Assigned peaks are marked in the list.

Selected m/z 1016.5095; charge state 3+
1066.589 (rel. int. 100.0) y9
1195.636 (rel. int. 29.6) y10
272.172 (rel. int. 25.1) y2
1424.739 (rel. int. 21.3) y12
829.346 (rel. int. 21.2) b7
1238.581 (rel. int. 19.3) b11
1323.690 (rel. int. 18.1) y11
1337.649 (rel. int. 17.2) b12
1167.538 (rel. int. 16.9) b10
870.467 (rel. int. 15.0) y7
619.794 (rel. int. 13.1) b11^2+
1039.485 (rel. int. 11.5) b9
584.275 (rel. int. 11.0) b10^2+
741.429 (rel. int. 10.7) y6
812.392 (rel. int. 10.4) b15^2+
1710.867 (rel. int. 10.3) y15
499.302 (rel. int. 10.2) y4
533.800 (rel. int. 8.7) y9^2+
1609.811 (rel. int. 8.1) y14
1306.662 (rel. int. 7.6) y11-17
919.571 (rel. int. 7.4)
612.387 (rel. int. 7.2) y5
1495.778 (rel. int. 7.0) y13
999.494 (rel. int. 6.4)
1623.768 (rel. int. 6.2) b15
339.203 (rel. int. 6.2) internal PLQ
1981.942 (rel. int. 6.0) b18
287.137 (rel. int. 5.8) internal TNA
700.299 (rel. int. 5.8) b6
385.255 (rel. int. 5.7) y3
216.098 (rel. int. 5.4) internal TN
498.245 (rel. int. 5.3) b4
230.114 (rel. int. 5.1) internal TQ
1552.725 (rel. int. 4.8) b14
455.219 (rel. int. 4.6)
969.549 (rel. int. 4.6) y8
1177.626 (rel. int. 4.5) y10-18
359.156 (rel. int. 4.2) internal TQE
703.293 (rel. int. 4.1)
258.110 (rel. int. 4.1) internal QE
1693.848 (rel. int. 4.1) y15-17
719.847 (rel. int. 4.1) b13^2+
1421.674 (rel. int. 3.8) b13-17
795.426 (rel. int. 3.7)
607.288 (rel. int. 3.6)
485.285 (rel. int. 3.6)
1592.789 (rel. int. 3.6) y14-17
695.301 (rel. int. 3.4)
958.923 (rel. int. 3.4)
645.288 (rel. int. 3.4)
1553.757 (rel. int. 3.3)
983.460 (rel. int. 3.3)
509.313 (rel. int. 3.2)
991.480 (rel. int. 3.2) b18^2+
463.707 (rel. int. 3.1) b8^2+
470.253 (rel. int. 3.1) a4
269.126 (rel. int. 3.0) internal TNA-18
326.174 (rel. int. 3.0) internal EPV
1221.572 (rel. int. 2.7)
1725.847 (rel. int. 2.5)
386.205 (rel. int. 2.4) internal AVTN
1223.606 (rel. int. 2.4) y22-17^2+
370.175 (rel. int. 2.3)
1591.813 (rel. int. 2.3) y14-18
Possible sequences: {"VNFHSDEPLQAVTNATQEPVEEINLPR": "confident"}
Mods: none; Elemental formula: C132H207N37O46; Precursor error: +2.3 ppm; Share of listed intensity explained: 89%; Backbone bonds with an ion: 21 of 26; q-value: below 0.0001; Source protein: DBF4-type zinc finger-containing protein 2 homolog (Zdbf2, Q5SS00); Position in protein: 1302-1328; Species: Mus musculus; Residues whose order the peaks leave open: V1-H4, S5-D6, P26-R27

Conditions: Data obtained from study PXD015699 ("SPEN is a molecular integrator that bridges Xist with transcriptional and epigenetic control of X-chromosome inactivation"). This sample is of Mus musculus origin. Sample conditions: material: nuclear extract; extract: GFP-trap immunoprecipitate. Digest: trypsin. Data were collected with HCD fragmentation on Q Exactive HF-X.